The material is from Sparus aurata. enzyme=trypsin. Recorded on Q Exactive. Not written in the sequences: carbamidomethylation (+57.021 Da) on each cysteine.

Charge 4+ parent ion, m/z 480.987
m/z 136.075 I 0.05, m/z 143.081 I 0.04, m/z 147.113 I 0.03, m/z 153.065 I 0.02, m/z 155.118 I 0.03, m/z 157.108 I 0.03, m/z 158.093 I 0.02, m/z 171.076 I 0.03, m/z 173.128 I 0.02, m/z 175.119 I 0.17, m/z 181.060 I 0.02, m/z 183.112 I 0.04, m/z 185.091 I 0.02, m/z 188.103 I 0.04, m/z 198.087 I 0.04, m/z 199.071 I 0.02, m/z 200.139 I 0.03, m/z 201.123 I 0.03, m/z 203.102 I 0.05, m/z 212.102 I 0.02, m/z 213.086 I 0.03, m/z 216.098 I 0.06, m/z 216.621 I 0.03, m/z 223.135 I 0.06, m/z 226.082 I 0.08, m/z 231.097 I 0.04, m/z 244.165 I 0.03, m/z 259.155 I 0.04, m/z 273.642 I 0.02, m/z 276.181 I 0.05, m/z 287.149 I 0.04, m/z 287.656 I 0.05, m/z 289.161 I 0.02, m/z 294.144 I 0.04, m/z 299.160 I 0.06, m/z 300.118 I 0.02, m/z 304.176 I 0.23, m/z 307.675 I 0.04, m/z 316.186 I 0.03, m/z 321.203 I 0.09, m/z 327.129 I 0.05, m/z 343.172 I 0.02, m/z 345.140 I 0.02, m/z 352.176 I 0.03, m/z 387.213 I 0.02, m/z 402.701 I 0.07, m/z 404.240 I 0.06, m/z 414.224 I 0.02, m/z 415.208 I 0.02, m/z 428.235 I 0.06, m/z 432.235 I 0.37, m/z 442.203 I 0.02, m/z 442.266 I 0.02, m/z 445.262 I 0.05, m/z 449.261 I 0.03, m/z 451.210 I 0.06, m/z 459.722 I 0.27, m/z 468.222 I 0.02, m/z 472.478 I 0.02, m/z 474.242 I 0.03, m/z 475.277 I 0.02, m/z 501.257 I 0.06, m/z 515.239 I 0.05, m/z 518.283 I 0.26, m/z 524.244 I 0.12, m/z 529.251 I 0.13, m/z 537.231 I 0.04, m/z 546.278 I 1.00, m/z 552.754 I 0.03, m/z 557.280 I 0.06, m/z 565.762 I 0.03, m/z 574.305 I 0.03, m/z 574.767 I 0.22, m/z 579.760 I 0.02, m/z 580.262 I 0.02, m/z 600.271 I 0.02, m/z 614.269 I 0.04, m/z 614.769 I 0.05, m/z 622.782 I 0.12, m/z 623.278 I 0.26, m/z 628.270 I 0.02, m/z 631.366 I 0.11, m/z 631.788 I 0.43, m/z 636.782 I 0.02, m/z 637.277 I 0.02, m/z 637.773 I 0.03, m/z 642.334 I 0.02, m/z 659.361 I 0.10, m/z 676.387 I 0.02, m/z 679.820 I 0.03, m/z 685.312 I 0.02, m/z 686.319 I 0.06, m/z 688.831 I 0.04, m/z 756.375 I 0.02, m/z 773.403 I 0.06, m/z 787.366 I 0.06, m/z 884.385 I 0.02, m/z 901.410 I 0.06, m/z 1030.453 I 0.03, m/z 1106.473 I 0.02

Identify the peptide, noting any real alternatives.
- RFQNINTENTEENRR (near certain)

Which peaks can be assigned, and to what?
  546.278 b4
  631.788 y10²⁺
  432.235 b3
  459.722 y7²⁺
  623.278 y10-NH3²⁺
  518.283 a4
  304.176 b2
  574.767 y9²⁺
  175.119 y1
  529.251 b4-NH3
  622.782 y10-H2O²⁺
  524.244 y8²⁺
  631.366 a5
  659.361 b5
  402.701 y6²⁺
  451.210 y7-NH3²⁺
  901.410 y7-NH3
  557.280 y4-NH3
  686.319 y5-NH3
  787.366 y6-NH3
  216.098 int(NT)
  404.240 a3
  428.235 y3-NH3
  223.135 y3²⁺
  773.403 b6
  515.239 y8-H2O²⁺
  276.181 a2
  445.262 y3
  327.129 int(NTE-H2O)
  203.102 int(TE-CO)
  287.656 y4²⁺
  188.103 int(NT-CO)
  198.087 int(NT-H2O)
  287.149 b2-NH3
  231.097 int(TE)
  1030.453 y8-NH3
  157.108 y1-H2O
  216.621 b3²⁺
  213.086 int(TE-H2O)
  574.305 y4
  352.176 y5²⁺
  565.762 y9-H2O²⁺
  679.820 y11-NH3²⁺
  273.642 b4²⁺
  642.334 b5-NH3
  756.375 b6-NH3
  415.208 b3-NH3
  414.224 b3-H2O
  343.172 y5-H2O²⁺
  345.140 int(NTE)
  158.093 y1-NH3

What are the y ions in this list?
y1, y3, y4, y5, y6, y7, y8, y9 and y10.

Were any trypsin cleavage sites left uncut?
Cleavage was missed after R1 and R14, for a total of 2.

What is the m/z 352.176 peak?
m/z 352.176: y5²⁺, the last 5 residues (EENRR), charge 2+.